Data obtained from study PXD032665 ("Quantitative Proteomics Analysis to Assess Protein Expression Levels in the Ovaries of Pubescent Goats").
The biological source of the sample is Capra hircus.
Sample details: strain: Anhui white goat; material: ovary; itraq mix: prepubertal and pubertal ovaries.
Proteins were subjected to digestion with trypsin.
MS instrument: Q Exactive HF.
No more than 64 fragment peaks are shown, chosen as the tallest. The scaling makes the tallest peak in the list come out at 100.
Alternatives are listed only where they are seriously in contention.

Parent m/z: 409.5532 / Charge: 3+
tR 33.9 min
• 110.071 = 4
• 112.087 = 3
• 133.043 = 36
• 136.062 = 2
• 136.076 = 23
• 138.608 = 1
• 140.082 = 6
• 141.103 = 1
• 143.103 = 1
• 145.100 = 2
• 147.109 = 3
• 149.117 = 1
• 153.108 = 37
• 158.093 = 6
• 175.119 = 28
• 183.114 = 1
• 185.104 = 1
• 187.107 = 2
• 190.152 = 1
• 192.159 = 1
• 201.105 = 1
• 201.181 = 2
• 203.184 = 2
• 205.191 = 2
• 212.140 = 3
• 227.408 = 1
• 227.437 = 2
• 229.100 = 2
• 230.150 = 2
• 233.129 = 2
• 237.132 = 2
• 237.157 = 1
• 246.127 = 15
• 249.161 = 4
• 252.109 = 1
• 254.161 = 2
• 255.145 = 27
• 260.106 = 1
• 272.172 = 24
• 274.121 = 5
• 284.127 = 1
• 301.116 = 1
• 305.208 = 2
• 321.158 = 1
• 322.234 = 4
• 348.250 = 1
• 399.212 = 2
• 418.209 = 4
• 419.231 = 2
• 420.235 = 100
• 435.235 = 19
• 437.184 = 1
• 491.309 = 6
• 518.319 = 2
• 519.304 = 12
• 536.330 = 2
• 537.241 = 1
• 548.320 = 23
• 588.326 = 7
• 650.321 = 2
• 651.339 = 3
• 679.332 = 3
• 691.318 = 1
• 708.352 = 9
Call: [iTRAQ8plex]-DVC[Carbamidomethyl]LYPR, probability 0.99
Modifications: an iTRAQ 8-plex tag on the N-terminus and carbamidomethylation on C3 | Elemental formula: C47[13C]7H87N14[15N]O15S | Calculated mass: 1225.6432 Da | Mass error: -4.4 ppm | Cleavages seen: 6 of 6 | Protein match: Asparagine--tRNA ligase, cytoplasmic (NARS1, A0A452F919) | Protein's organism: Capra hircus | Order not shown by the fragments: none
Assignments: y1 at 175.119 | y2 at 272.172 | y3 at 435.235 | y4 at 548.320 | y5 at 708.352 | b1 at 420.235 | b2 at 519.304 | b3 at 679.332 | y1-NH3 at 158.093 | y2-H2O at 254.161 | y2-NH3 at 255.145 | y3-NH3 at 418.209 | y5-NH3 at 691.318 | a2 at 491.309 | a3 at 651.339 | C[Carbamidomethyl]L-CO internal at 246.127 | VC[Carbamidomethyl] internal at 260.106 | C[Carbamidomethyl]L internal at 274.121 | C[Carbamidomethyl]LY internal at 437.184 | imm(R-NH3) at 112.087 | imm(C(cam)) at 133.043 | imm(Y) at 136.076